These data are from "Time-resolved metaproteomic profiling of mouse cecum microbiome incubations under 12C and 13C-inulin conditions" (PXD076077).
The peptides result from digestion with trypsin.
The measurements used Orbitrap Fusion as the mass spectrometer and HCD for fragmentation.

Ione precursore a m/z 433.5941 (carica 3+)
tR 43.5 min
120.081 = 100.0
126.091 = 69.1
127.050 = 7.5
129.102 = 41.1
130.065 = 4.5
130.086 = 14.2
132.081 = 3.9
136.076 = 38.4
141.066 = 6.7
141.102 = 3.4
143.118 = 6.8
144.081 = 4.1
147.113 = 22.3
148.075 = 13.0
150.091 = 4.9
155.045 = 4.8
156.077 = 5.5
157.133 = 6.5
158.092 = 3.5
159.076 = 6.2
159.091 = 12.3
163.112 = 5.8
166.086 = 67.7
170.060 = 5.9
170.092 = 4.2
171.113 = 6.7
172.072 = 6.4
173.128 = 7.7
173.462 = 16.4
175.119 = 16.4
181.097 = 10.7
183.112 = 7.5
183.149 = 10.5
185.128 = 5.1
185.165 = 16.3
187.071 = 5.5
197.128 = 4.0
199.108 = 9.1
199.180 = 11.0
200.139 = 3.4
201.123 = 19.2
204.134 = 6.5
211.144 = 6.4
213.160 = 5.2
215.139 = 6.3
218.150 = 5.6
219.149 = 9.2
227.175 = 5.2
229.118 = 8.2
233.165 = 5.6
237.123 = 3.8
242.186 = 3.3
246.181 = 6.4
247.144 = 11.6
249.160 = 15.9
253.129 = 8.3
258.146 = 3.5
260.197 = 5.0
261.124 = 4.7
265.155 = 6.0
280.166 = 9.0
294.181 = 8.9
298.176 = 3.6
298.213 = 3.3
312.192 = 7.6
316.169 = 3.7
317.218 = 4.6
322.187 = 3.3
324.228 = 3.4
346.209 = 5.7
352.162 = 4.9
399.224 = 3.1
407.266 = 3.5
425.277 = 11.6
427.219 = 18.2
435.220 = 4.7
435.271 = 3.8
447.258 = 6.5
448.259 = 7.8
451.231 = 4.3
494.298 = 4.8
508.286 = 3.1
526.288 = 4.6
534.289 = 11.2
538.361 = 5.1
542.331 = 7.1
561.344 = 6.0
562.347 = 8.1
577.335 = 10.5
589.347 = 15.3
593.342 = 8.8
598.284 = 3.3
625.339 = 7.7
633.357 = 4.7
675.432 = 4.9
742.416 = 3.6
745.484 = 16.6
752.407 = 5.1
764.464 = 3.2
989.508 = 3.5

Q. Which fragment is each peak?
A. y1-H2O = 129.10; y1-NH3 = 130.09; y1 = 147.11; a2 = 171.11; b2-H2O = 181.10; b2 = 199.11; y2-H2O = 200.14; y2-NH3 = 201.12; y2 = 218.15; b3-H2O = 294.18; b3 = 312.19; y4 = 346.21; b4-H2O = 407.27; b4 = 425.28; y5 = 447.26; y10 2+ = 494.30; y6 = 534.29; b5 = 538.36; y7 = 633.36

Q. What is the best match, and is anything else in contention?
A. TPLLIQVSTGAAK
Confidence: secure, 99%

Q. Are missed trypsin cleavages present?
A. Zero.

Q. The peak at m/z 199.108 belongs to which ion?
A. m/z 199.108 is identified as b2, representing the first 2 residues (TP), charge 1+.

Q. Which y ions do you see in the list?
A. y1, y2, y4, y5, y6, y7 and y10.